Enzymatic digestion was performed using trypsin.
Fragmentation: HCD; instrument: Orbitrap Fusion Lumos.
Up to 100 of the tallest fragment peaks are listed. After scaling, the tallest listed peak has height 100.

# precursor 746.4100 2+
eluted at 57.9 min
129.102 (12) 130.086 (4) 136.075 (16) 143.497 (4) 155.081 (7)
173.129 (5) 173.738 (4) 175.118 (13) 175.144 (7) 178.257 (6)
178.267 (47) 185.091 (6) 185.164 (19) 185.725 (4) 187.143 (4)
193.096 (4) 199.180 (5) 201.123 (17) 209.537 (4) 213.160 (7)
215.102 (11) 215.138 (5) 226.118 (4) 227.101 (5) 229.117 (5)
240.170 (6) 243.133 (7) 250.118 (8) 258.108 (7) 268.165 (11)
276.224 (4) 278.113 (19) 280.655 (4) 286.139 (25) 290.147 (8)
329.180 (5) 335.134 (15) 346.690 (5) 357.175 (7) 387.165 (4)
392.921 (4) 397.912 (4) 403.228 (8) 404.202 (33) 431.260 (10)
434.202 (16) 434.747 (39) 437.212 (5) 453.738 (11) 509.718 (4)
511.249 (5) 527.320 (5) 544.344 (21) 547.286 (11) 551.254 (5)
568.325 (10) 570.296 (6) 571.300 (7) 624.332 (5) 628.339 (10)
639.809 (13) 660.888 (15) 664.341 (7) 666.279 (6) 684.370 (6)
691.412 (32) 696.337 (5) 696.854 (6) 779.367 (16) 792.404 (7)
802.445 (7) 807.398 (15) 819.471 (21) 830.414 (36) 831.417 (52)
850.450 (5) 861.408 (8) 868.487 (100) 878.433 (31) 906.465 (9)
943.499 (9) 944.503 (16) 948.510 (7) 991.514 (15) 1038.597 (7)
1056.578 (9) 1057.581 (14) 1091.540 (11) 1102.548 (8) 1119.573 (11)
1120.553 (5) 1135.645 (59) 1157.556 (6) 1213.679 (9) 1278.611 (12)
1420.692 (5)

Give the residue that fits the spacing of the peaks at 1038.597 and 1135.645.
The distance between the peaks is 97.048, which fits the residue mass of proline (P), 97.053.

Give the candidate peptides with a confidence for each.
VDAAPGIPPAVESLR, 99%

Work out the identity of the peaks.
868.49 -> y8; 1135.65 -> y11; 434.75 -> y8²⁺; 286.14 -> b3; 175.12 -> y1; 215.10 -> b2; 268.17 -> int. PGI; 568.33 -> y11²⁺; 258.11 -> int. DAA; 1038.60 -> y10; 357.18 -> b4; 511.25 -> b6; 624.33 -> b7; 329.18 -> a4; 226.12 -> int. APG
Probably mixed in: NYGVIIPYPPSNR [z=2] - 278.11 -> b2; 335.13 -> b3; 434.20 -> b4; 547.29 -> b5; 570.30 -> y5; 830.41 -> y7; 943.50 -> y8; 1056.58 -> y9